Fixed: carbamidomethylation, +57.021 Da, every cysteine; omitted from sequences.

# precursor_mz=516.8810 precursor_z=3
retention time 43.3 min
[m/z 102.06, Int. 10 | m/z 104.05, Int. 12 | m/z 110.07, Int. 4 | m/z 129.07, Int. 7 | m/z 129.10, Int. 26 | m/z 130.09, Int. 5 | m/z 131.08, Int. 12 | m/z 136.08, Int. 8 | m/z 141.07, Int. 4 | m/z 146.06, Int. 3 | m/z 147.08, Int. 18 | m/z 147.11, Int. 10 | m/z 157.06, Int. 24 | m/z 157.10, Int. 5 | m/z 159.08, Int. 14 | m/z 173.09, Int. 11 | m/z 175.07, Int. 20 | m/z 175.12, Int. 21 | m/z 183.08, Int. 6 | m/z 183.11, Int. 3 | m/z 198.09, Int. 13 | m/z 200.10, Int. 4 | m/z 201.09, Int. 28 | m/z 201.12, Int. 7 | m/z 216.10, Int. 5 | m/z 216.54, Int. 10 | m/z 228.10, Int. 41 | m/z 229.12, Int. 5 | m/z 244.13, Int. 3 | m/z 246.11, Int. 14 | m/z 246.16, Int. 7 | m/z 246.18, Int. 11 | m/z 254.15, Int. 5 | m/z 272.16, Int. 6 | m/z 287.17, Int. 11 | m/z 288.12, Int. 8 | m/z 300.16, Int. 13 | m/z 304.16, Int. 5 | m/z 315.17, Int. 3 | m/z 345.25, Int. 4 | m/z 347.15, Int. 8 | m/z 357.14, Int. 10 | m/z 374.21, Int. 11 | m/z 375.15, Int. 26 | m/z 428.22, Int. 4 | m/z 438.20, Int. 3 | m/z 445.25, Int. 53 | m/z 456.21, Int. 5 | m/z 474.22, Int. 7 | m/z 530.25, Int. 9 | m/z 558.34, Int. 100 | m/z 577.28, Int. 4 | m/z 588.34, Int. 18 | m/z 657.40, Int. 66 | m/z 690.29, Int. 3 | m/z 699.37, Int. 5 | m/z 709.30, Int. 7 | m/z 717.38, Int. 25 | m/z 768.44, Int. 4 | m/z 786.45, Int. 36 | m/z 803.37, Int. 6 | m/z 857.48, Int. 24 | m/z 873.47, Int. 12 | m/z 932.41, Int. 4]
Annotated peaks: y1 +R at 175.12, y2 +E at 304.16, y4 +PE at 530.25, y5 +C at 690.29, y6 +L at 803.37, y7 +E at 932.41, y11 2+ at 709.30, E immonium at 102.06, M immonium at 104.05, H immonium at 110.07
Candidate peptides:
1) MSCTHELCPEER (confidence 90%)
Chemical formula: C60H97N19O23S3
Calculated monoisotopic mass: 1547.6167 Da
Matched intensity: 9%
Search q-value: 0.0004
Source protein: Nck-associated protein 1 (NCKAP1, Q9Y2A7)
Residues: 577-588
Protein's organism: Homo sapiens
Precursor neutral mass: 1547.621 Da
Termini: one end was not made by the enzyme
Residues whose order the peaks leave open: S2-H5, P9-E10

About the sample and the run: Sample: Homo sapiens. The sample: material: brain tissue; clinical group: idiopathic Parkinson's disease. Digestion was done with trypsin. The peptide ions were fragmented by HCD; the mass spectrometer was Q Exactive HF.